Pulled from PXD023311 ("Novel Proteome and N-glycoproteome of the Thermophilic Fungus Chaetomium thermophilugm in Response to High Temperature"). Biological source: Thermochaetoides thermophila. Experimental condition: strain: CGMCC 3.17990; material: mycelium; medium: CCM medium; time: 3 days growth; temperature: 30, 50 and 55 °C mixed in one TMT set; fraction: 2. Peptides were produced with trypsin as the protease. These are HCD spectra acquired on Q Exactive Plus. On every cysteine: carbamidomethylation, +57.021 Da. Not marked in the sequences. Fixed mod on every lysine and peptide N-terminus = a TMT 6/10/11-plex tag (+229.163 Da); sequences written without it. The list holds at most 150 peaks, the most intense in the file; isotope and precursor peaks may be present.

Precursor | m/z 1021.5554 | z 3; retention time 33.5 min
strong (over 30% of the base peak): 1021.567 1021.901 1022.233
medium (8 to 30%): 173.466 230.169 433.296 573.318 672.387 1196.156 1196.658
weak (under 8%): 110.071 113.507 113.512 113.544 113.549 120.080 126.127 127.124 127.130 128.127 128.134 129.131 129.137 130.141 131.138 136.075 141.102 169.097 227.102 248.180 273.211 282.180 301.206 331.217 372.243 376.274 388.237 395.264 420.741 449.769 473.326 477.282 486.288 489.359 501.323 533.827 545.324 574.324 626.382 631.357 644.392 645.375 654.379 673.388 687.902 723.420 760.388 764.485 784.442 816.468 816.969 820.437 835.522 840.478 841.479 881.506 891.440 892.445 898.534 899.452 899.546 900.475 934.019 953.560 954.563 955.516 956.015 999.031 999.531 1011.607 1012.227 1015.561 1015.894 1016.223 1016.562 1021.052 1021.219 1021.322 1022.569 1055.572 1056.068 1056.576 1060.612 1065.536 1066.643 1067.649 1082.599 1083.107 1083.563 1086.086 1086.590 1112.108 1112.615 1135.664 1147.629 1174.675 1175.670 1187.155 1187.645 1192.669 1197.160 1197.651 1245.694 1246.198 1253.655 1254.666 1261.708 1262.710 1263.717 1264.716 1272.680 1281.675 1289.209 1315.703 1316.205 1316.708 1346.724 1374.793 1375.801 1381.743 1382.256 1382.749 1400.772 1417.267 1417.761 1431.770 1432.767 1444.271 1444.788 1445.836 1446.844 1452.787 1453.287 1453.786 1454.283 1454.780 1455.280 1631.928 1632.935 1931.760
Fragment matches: H immonium 110.071; F immonium 120.080; reporter 126.127; reporter 127.124; reporter 127.130; reporter 128.127; reporter 128.134; reporter 129.131; reporter 129.137; reporter 130.141; reporter 131.138; whole tag 230.169; a(1) 273.211; b(1) 301.206; y(1) 376.274; b(2) 388.237; a(3) 473.326; y(2) 489.359; b(3) 501.323; y(4) 764.485; b(6) 784.442; y(5) 835.522; b(16) 2+ 900.475; y(15) 2+ 934.019; precursor-H2O 3+ 1015.561; precursor-H2O 3+ isotope 1015.894; precursor-H2O 3+ 2nd isotope 1016.223; precursor-H2O 3+ 3rd isotope 1016.562; b(9)-H2O 1065.536; y(18) 2+ 1082.599; y(18) 2+ isotope 1083.107; y(8)-H2O 1174.675; y(8)-H2O isotope 1175.670; y(8) 1192.669; y(9)-H2O 1245.694; b(11) 1253.655; b(11) isotope 1254.666; y(22) 2+ 1281.675; y(10) 1400.772
Proposed peptide: ASLPADDPSIGPAIQHAEEVAQFLK
Est. probability: 0.99
Theoretical neutral mass: 3061.6490 Da
Error: -1.5 ppm
Backbone bonds with an ion: 14 of 24
Source protein: Mitochondrial zinc maintenance protein 1, mitochondrial (CTHT_0006320, G0RYD7)
Location: 41-65